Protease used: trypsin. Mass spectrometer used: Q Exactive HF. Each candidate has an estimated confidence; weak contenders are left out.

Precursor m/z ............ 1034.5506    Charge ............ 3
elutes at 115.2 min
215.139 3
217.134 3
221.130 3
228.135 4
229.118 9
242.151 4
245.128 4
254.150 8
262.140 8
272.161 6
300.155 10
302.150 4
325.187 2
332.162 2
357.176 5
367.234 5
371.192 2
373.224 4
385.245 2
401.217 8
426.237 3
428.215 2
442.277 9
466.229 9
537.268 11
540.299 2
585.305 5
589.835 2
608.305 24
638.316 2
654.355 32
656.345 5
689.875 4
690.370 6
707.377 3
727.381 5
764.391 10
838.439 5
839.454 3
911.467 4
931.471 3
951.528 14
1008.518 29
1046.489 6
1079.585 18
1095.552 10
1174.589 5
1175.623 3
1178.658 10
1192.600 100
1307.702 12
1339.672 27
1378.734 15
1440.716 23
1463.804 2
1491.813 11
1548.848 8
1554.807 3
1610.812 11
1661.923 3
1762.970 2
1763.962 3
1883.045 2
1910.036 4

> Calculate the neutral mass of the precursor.
3100.630 Da [(m/z − 1.00728) × 3].

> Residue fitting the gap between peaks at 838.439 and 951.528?
The gap comes to 113.089. The residue that fits is leucine or isoleucine (L/I), residue mass 113.084.

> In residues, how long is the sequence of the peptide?
The peptide has 30 residues.

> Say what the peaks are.
262.140: y2 +DK, 466.229: y4 +GF, 537.268: y5 +A, 608.305: y6 +A, 707.377: y7 +V, 764.391: y8 +G, 911.467: y9 +F, 1008.518: y10 +P, 1095.552: y11 +S, 1192.600: y12 +P, 1339.672: y13 +F, 1440.716: y14 +T, 1610.812: y16 +GL, 442.277: b4, 654.355: b6 +PD, 838.439: b8 +PS, 951.528: b9 +L, 1079.585: b10 +Q, 540.299: b10++, 1178.658: b11 +V, 589.835: b11++, 1307.702: b12 +E, 1378.734: b13 +A, 689.875: b13++, 1491.813: b14 +L, 1548.848: b15 +G, 1661.923: b16 +L, 1762.970: b17 +T, 1910.036: b18 +F, 1174.589: y12-H2O, 215.139: internal LT, 217.134: internal FP-CO, 228.135: internal QV, 229.118: internal VE, 242.151: internal LQ, 245.128: internal FP, 254.150: internal GLT-H2O, 272.161: internal GLT, 300.155: internal VEA, 302.150: internal PFG, 332.162: internal FPS, 357.176: internal QVE, 371.192: internal EALG, 385.245: internal LGLT, 401.217: internal PFGV, 426.237: internal PSLQ, 428.215: internal QVEA, 585.305: internal PSPFGV, 638.316: internal PDPSLQ, 690.370: b13++ isotope, 1763.962: b17 isotope

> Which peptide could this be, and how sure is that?
ALTRPDPSLQVEALGLTFPSPFGVAAGFDK
Match probability: 0.99

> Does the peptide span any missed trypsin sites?
Missed cleavages: none.

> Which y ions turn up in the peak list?
y2, y4, y5, y6, y7, y8, y9, y10, y11, y12, y13, y14 and y16.